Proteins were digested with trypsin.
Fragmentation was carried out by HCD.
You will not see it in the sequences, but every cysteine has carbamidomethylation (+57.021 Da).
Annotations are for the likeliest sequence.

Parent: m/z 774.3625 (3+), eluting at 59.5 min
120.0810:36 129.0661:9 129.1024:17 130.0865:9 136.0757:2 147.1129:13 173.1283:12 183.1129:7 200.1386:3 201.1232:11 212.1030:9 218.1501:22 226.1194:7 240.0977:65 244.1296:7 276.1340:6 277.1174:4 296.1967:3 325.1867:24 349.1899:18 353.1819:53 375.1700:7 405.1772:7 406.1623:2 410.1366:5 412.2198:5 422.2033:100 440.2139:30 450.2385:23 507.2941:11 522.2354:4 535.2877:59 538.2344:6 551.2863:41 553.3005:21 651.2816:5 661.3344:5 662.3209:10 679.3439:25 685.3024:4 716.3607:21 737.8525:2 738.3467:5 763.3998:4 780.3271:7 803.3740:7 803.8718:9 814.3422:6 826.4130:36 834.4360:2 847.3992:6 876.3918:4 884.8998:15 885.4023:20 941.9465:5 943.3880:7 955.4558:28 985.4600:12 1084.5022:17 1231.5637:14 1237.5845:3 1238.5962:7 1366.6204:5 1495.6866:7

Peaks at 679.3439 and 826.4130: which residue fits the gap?
The residue matching the gap of 147.0691 is phenylalanine (F), residue mass 147.0684.

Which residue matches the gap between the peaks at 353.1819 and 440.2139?
The gap equals 87.0320 and corresponds to serine (S), which has a residue mass of 87.0320.

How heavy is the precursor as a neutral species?
The expression (m/z − 1.00728) × 3 evaluates to 2320.066 Da.

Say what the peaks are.
147.1129 (y1), 218.1501 (y2), 349.1899 (y3), 450.2385 (y4), 551.2863 (y5), 679.3439 (y6), 826.4130 (y7), 955.4558 (y8), 1084.5022 (y9), 1231.5637 (y10), 737.8525 (y12++), 803.3740 (y13++), 884.8998 (y14++), 240.0977 (b2), 353.1819 (b3), 440.2139 (b4), 553.3005 (b5), 716.3607 (b6), 847.3992 (b7), 1237.5845 (b10), 1495.6866 (b12), 129.1024 (y1-H2O), 130.0865 (y1-NH3), 200.1386 (y2-H2O), 201.1232 (y2-NH3), 661.3344 (y6-H2O), 662.3209 (y6-NH3), 876.3918 (y14-NH3++), 422.2033 (b4-H2O), 535.2877 (b5-H2O), 212.1030 (a2), 325.1867 (a3), 412.2198 (a4), 244.1296 (DK internal), 276.1340 (FQ internal), 277.1174 (FE internal), 375.1700 (MDK internal), 405.1772 (EFQ internal), 406.1623 (FEE internal), 410.1366 (YMD internal), 522.2354 (MDKF internal), 538.2344 (YMDK internal), 120.0810 (Imm-F), 136.0757 (Imm-Y), 803.8718 (y13++ 13C), 885.4023 (y14++ 13C)

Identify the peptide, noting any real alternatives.
[-17.0265]-QQLSLYMDKFEEFQTTMAK [99%]

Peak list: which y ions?
y1, y2, y3, y4, y5, y6, y7, y8, y9, y10, y12, y13 and y14.

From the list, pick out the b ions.
b2, b3, b4, b5, b6, b7, b10 and b12.

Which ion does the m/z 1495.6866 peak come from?
Ion b12 is the peak at m/z 1495.6866: the first 12 residues (QQLSLYMDKFEE), charge 1+.